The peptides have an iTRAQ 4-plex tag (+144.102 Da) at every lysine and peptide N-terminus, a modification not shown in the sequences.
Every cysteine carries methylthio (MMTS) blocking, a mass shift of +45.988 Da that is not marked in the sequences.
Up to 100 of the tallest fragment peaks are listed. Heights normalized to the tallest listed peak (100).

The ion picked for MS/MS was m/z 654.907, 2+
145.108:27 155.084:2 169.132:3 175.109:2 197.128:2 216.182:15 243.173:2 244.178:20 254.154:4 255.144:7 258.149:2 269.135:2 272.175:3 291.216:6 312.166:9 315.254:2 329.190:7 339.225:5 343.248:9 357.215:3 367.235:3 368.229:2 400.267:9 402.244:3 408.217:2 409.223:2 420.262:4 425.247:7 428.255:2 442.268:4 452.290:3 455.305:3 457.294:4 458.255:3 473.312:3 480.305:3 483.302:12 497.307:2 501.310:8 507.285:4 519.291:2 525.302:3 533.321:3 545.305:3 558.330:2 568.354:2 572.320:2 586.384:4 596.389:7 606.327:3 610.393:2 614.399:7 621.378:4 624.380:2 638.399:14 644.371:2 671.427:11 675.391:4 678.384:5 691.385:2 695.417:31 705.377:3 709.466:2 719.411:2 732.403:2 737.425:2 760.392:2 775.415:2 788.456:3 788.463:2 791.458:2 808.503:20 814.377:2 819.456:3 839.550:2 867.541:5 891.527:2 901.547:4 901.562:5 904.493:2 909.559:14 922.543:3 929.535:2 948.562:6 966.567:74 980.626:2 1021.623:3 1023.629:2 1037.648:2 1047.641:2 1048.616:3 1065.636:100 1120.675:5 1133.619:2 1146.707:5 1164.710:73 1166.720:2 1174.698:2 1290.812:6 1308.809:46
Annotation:
y2 +PR 272.175
y3 +G 329.190
y6 +PVL 638.399
y7 +G 695.417
y8 +L 808.503
y9 +T 909.559
y10 +G 966.567
y11 +V 1065.636
y11^2 533.321
b1 +V 244.178
b2 +V 343.248
b3 +G 400.267
b4 +T 501.310
b5 +L 614.399
b6 +G 671.427
b8 +PV 867.541
b9 +L 980.626
b10 +G 1037.648
y2-NH3 255.144
y3-NH3 312.166
y4-NH3 425.247
y6-NH3 621.378
y7-NH3 678.384
y9-H2O 891.527
y10-H2O 948.562
y11-H2O 1047.641
y11-NH3 1048.616
b4-H2O 483.302
b5-H2O 596.389
a1 216.182
a2 315.254
a8 839.550
prec 1308.809
int(PV-CO) 169.132
int(PV) 197.128
int(LGPV) 367.235
intact tag 145.108
Matches:
* VVGTLGPVLGPR - 99%
Modifications: only the fixed ones | Elemental formula: C57[13C]3H105N16[15N]O15 | Share of listed intensity explained: 67% | Backbone bonds with an ion: 9 of 11 | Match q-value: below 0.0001 | Source protein: Large ribosomal subunit protein uL1 (rplA, B5ELW9) | Protein's organism: Acidithiobacillus ferrooxidans | Observed mass: 1307.799 Da | Residues the ladder does not order: P7-V8, P11-R12

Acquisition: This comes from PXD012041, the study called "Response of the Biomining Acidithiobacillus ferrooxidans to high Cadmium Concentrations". The material is from Acidithiobacillus ferrooxidans ATCC 53993. The sample: strain: ATCC 53993; material: cells; itraq mix: control (114), adapted to 100 mM CdSO4 (115), 60 min shock in 75 mM CdSO4 (116). Digestion: trypsin. What were the spectra measured on? TripleTOF 5600.